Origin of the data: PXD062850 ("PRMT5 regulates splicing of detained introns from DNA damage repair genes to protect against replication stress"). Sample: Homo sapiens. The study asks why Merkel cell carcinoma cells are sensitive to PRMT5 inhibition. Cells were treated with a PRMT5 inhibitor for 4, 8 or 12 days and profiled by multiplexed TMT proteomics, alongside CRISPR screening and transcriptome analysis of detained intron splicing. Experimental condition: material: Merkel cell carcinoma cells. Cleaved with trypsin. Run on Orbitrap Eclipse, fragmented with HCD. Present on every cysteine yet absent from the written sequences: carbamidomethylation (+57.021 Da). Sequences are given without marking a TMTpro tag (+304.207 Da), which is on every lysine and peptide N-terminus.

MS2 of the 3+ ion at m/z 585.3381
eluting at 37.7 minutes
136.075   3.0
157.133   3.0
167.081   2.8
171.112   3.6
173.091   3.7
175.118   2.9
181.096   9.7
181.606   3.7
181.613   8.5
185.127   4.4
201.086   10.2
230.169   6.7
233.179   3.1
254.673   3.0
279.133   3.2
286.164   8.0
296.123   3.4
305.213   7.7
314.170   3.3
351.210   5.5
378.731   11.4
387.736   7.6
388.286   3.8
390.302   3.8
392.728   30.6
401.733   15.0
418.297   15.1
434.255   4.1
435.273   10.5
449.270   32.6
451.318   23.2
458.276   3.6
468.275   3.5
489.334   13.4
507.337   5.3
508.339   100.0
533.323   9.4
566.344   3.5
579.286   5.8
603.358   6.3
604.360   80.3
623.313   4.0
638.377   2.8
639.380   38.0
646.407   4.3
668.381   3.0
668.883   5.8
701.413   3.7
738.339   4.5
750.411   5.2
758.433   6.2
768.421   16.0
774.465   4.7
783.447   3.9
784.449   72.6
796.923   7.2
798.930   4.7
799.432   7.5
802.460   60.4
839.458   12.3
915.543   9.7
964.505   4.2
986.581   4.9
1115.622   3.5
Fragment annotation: 451.32 y1; 508.34 y2; 254.67 y2^2; 639.38 y3; 768.42 y4; 839.46 y5; 418.30 b1; 489.33 b2; 604.36 b3; 701.41 b4; 802.46 b5; 915.54 b6; 986.58 b7; 1115.62 b8; 750.41 y4-H2O; 784.45 b5-H2O; 390.30 a1; 774.47 a5; 157.13 int. LA-CO; 173.09 int. AE-CO; 185.13 int. LA; 201.09 int. AE; 314.17 int. LAE; 305.21 whole tag
Best hit: IADPTLAEMGK
Confidence: confident
Precursor error: -0.9 ppm
Explained intensity: 65%
Bond coverage: 10 of 10
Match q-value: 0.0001
Precursor neutral mass: 1752.992 Da